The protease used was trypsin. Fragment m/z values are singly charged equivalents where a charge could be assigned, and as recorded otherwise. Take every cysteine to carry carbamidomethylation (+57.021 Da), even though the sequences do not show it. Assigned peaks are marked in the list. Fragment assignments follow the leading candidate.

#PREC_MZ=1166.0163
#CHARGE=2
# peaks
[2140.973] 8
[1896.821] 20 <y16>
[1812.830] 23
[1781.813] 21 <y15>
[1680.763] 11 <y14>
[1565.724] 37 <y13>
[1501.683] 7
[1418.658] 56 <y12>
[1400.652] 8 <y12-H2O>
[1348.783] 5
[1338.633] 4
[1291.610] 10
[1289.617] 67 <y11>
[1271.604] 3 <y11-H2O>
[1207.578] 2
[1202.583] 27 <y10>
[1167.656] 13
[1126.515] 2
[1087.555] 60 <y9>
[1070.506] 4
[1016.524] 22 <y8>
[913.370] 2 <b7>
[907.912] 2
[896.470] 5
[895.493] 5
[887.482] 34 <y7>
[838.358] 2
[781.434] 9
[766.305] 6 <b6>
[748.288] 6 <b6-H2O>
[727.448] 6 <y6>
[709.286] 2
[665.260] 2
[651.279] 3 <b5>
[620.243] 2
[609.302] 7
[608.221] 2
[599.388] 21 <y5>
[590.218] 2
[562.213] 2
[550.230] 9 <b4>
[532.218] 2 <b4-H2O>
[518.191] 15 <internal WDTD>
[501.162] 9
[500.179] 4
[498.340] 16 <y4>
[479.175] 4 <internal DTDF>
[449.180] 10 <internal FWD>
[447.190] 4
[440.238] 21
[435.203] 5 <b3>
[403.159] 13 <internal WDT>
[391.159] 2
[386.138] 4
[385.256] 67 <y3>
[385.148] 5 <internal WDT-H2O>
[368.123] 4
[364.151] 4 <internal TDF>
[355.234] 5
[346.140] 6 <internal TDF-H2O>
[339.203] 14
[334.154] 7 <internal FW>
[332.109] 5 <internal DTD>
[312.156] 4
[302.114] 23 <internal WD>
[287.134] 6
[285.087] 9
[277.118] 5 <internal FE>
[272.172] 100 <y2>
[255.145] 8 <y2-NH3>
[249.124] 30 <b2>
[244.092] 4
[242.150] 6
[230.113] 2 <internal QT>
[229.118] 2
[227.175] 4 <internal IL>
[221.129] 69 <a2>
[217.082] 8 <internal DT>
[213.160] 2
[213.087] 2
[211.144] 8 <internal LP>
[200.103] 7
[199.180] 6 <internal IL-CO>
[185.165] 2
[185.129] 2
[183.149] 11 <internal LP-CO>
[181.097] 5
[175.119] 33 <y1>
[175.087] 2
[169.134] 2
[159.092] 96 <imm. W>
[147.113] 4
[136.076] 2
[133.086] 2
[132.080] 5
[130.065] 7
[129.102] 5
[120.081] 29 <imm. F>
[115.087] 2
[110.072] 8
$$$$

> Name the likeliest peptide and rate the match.
TFWDTDFESDAECQTILPR
Certainty: almost certain
Competing matches: -

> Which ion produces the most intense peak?
At m/z 272.172 the ion is y2, which denotes the last 2 residues (PR), charge 1+.

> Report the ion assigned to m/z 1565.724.
The signal at m/z 1565.724 is annotated y13: the last 13 residues (FESDAECQTILPR), charge 1+.

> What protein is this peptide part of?
SFRICE_014205 (SFRICE_014205, A0A2H1VMP9, Spodoptera frugiperda), residues 1764 to 1782 (shared; other genes: 1).

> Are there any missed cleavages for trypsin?
No missed sites.